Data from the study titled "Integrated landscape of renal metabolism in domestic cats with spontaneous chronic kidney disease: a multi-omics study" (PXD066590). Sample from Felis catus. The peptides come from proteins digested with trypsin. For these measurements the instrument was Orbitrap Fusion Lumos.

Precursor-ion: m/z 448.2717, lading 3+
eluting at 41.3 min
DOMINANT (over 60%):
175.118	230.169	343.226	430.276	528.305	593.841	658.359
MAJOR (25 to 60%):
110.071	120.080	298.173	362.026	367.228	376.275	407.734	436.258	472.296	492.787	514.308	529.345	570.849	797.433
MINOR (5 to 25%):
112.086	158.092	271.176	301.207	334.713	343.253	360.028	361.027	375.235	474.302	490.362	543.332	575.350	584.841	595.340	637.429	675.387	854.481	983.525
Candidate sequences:
1) (+229.16)-LEADRVAALR	99%
Formula: C55[13C]4H104N17[15N]O17; Error: +0.1 ppm; Explained intensity: 61%; Bonds covered: 9 of 9; From protein: FERM domain-containing protein (EZR, A0ABI7YAY9); Species: Felis catus; Measured neutral mass: 1341.793 Da; Order taken from the database: none
Peak annotations:
* 112.086 = immonium R-NH3
* 158.092 = y1-NH3
* 175.118 = y1
* 230.169 = intact tag
* 271.176 = y2-NH3
* 334.713 = y6-NH3^2
* 343.226 = y6^2
* 343.253 = b1
* 407.734 = b5^2
* 430.276 = y4
* 436.258 = y8^2
* 472.296 = b2
* 492.787 = b7^2
* 528.305 = b8^2
* 529.345 = y5
* 543.332 = b3
* 584.841 = b9^2
* 658.359 = b4
* 797.433 = b5-NH3
* 854.481 = y8-NH3
* 983.525 = y9-NH3